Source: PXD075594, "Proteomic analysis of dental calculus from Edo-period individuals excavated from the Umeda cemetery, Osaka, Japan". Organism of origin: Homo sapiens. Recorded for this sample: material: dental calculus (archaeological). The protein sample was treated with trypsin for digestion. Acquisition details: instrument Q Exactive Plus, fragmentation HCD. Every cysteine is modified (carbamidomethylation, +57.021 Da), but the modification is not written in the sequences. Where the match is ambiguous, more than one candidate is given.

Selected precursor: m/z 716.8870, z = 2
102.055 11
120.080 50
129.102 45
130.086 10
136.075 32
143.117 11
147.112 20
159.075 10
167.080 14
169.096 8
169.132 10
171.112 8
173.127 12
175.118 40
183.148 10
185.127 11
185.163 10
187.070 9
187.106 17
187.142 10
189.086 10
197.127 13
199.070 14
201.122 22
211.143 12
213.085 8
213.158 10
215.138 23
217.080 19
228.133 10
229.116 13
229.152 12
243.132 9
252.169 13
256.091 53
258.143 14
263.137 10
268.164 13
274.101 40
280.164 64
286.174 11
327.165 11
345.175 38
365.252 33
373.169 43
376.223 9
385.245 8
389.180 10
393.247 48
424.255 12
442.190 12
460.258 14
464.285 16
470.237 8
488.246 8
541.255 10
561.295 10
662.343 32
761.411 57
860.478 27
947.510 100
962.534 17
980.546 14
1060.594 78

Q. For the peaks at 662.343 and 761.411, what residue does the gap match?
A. The peaks are 99.068 apart, matching valine (V) with residue mass 99.068.

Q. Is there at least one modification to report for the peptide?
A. Yep: deamidation on N1.

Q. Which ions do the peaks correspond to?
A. 175.118 is y1; 189.086 is a2; 199.070 is b2-H2O; 217.080 is b2; 256.091 is b3-H2O; 258.143 is TGV internal; 268.164 is SVV-H2O internal; 274.101 is b3; 286.174 is SVV internal; 345.175 is a4; 373.169 is b4; 561.295 is y5; 662.343 is y6; 761.411 is y7; 860.478 is y8; 947.510 is y9; 1060.594 is y10

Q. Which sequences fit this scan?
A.
#1 N[Deamidated]TGVISVVTTGLDR [98%]

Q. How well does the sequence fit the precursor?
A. The m/z calculates to 716.8857, so the error is +1.8 ppm.

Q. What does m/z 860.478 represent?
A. The peak at m/z 860.478 is the ion y8, which here means the last 8 residues (VVTTGLDR), charge 1+.

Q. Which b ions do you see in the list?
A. b2, b3 and b4.